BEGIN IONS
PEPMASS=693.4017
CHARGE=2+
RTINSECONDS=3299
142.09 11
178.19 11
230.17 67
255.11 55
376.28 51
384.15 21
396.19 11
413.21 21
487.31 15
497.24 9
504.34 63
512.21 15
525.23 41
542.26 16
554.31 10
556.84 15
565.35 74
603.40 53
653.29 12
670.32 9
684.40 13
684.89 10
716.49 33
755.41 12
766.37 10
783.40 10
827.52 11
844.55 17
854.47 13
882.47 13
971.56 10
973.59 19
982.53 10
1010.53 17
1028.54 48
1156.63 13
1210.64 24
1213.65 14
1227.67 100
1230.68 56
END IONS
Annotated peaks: {"y(1)+": 376.28, "y(2)+": 504.34, "y(3)+": 603.40, "y(4)+": 716.49, "y(5)+": 844.55, "y(6)+": 973.59, "y(7)++": 565.35, "b(1)+": 142.09, "b(3)+": 413.21, "b(4)+": 542.26, "b(5)+": 670.32, "b(6)+": 783.40, "b(7)+": 882.47, "b(8)+": 1010.53, "y(2)-NH3+": 487.31, "y(5)-NH3+": 827.52, "y(7)-NH3++": 556.84, "b(3)-NH3+": 396.19, "b(4)-NH3+": 525.23, "b(5)-NH3+": 653.29, "b(6)-NH3+": 766.37, "a(6)+": 755.41, "a(7)+": 854.47, "a(8)+": 982.53, "parent-H2O++": 684.40, "parent-NH3++": 684.89, "intact tag": 230.17}
Ranked matches: {"(ac)-VDREQLVQK(tmt)": "99%"}
Formula: C57[13C]4H105N16[15N]O19 | Precursor mass error: +0.8 ppm | Matched intensity: 63% | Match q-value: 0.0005 | Protein: 14-3-3 protein gamma (YWHAG, P61981) | Protein's organism: Homo sapiens | Neutral mass: 1384.789 Da

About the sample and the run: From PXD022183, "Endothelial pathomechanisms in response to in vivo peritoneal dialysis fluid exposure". Source organism: Homo sapiens. Proteins were cut into peptides with trypsin. Instrument: Q Exactive (fragmentation by HCD).